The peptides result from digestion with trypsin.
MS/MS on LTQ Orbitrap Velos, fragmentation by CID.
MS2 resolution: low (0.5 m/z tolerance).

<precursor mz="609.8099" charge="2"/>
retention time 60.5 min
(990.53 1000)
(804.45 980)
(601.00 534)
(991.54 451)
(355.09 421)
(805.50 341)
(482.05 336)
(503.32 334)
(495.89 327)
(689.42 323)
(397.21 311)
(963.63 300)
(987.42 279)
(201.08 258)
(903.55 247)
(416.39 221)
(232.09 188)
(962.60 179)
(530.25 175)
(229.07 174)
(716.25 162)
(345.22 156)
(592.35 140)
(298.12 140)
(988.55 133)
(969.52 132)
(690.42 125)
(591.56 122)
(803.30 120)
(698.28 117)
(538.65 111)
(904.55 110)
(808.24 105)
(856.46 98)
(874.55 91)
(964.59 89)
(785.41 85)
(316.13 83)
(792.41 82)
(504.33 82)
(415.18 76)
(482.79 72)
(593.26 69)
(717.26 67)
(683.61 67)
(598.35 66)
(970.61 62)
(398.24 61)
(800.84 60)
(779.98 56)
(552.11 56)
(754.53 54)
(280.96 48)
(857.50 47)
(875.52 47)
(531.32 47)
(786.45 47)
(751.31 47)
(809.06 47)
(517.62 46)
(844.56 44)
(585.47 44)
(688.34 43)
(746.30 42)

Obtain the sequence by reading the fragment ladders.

A neutral mass of 1217.605 Da follows from the precursor at m/z 609.8099 with charge 2+.

Starting from water plus a proton (19.018), the y series reads from the C-terminus:
y2 232.09: +213.07 = a gap (could be G + R, or N + V, in either order)
y3 345.22: +113.13 = L/I
y4 416.39: +71.17 = A
y5 503.32: +86.93 = S
y6 689.42: +186.10 = W
y7 804.45: +115.03 = D
y8 903.55: +99.10 = V
y9 990.53: +86.98 = S
Intact peptide (MH+) less the final y ion: 228.08 = a gap (could be D + L/I, or E + V, or M + P, or N + N, in either order)

b ions: N-terminus first, starting mass one proton (1.007):
b2 229.07: +228.06 = a gap (could be D + L/I, or E + V, or M + P, or N + N, in either order)
b3 316.13: +87.06 = S
b4 415.18: +99.05 = V
b5 530.25: +115.07 = D
b6 716.25: +186.00 = W
b7 803.30: +87.05 = S
b8 874.55: +71.25 = A
b9 987.42: +112.87 = L/I
Taking water and the last b ion from MH+ leaves 213.18 = a gap (could be G + R, or N + V, in either order)

These singly charged ions give only part of the sequence: <gap 228.06>SVDWSAL<gap 213.07>. Any L could be I.

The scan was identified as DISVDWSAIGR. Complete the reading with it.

DI weighs 228.111, for the gap of 228.06.
GR weighs 213.123, for the gap of 213.07.
The whole peptide comes to 1217.604 Da, against 1217.605 measured.

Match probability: 0.99
Peak labels:
201.08	a2
229.07	b2
232.09	y2
298.12	b3-H2O
316.13	b3
345.22	y3
397.21	b4-H2O
415.18	b4
416.39	y4
495.89	y9 2+
503.32	y5
504.33	y5 isotope
530.25	b5
531.32	b5 isotope
601.00	prec-H2O 2+
688.34	a6
689.42	y6
690.42	y6 isotope
698.28	b6-H2O
716.25	b6
717.26	b6 isotope
785.41	b7-H2O
803.30	b7
804.45	y7
805.50	y7 isotope
856.46	b8-H2O
857.50	b8-H2O isotope
874.55	b8
875.52	b8 isotope
903.55	y8
904.55	y8 isotope
969.52	b9-H2O
970.61	b9-H2O isotope
987.42	b9
988.55	b9 isotope
990.53	y9
991.54	y9 isotope